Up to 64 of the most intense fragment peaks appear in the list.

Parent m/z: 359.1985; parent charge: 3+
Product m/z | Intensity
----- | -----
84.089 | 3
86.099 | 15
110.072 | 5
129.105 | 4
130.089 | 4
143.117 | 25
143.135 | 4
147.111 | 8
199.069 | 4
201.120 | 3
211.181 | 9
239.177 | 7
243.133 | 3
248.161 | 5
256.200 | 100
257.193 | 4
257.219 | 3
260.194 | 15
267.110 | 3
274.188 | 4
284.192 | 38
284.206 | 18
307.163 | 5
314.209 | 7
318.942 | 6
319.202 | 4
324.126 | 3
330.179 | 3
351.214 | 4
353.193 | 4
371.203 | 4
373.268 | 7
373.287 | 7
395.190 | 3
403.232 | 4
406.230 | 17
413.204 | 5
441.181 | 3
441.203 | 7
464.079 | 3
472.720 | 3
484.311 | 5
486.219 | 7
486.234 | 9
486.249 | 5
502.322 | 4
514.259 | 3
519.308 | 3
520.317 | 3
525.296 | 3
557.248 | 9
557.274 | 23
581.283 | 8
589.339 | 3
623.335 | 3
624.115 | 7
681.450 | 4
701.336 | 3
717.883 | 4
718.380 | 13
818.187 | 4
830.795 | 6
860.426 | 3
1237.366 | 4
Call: RVDDALSATK
Match confidence: probable, 90%
Modified residues: none
Monoisotopic mass: 1074.5669 Da
Mass error: +6.2 ppm
Bonds covered: 8 of 9
From protein: Chaperonin GroEL (groEL, P42383)
Position in protein: 394-403
Neutral mass: 1074.574 Da
Specificity: one end was not made by the enzyme
Peak identities:
147.11: y1
248.16: y2
319.20: y3
406.23: y4
519.31: y5
353.19: y7^2
307.16: y9^3
371.20: b3
486.23: b4
557.27: b5
130.09: y1-NH3
86.10: immonium L/I

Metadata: Sample details: organism: Helicobacter pylori. Protein digestion was performed with trypsin.